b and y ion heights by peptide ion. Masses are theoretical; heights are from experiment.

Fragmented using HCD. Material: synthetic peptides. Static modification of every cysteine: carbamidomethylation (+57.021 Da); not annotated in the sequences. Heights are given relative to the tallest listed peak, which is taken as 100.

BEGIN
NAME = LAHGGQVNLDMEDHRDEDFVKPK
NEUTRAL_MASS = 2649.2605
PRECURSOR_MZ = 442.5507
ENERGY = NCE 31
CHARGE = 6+
mz 147.113 intensity 76 [y1]
mz 185.128 intensity 43 [b2]
mz 244.166 intensity 100 [y2]
mz 282.648 intensity 10 [b6²⁺]
mz 309.702 intensity 3 [y5²⁺]
mz 332.182 intensity 7 [b7²⁺]
mz 367.216 intensity 9 [y6²⁺]
mz 372.261 intensity 5 [y3]
mz 379.209 intensity 26 [b4]
mz 389.204 intensity 10 [b8²⁺]
mz 424.223 intensity 57 [y10³⁺]
mz 436.230 intensity 11 [b5]
mz 445.746 intensity 11 [b9²⁺]
mz 462.565 intensity 11 [y11³⁺]
mz 471.329 intensity 5 [y4]
mz 503.259 intensity 2 [b10²⁺]
mz 505.579 intensity 33 [y12³⁺]
mz 549.259 intensity 62 [y13³⁺]
mz 564.289 intensity 78 [b6]
mz 567.301 intensity 13 [y9²⁺]
mz 587.602 intensity 49 [y14³⁺]
mz 618.397 intensity 3 [y5]
mz 625.297 intensity 5 [y15³⁺]
mz 635.831 intensity 20 [y10²⁺]
mz 663.357 intensity 31 [b7]
mz 693.344 intensity 24 [y11²⁺]
mz 696.334 intensity 4 [y17³⁺]
mz 733.424 intensity 6 [y6]
mz 757.865 intensity 11 [y12²⁺]
mz 759.344 intensity 3 [b14²⁺]
mz 777.400 intensity 3 [b8]
mz 823.386 intensity 1 [y13²⁺]
mz 837.394 intensity 3 [b15²⁺]
END

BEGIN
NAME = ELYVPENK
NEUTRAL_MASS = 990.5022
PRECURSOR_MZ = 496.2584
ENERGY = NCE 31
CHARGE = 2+
mz 147.113 intensity 14 [y1]
mz 243.134 intensity 15 [b2]
mz 244.129 intensity 7 [y4²⁺]
mz 261.156 intensity 26 [y2]
mz 293.663 intensity 1 [y5²⁺]
mz 375.195 intensity 1 [y6²⁺]
mz 390.198 intensity 7 [y3]
mz 406.197 intensity 3 [b3]
mz 487.251 intensity 100 [y4]
mz 586.320 intensity 19 [y5]
mz 749.383 intensity 11 [y6]
mz 862.467 intensity 1 [y7]
END

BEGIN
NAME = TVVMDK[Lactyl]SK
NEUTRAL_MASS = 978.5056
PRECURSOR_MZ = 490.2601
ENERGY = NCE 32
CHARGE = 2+
mz 147.113 intensity 5 [y1]
mz 201.123 intensity 59 [b2]
mz 234.145 intensity 4 [y2]
mz 300.192 intensity 6 [b3]
mz 390.202 intensity 2 [y6²⁺]
mz 434.261 intensity 13 [y3]
mz 546.259 intensity 4 [b5]
mz 549.288 intensity 20 [y4]
mz 680.328 intensity 42 [y5]
mz 779.397 intensity 100 [y6]
mz 878.465 intensity 3 [y7]
END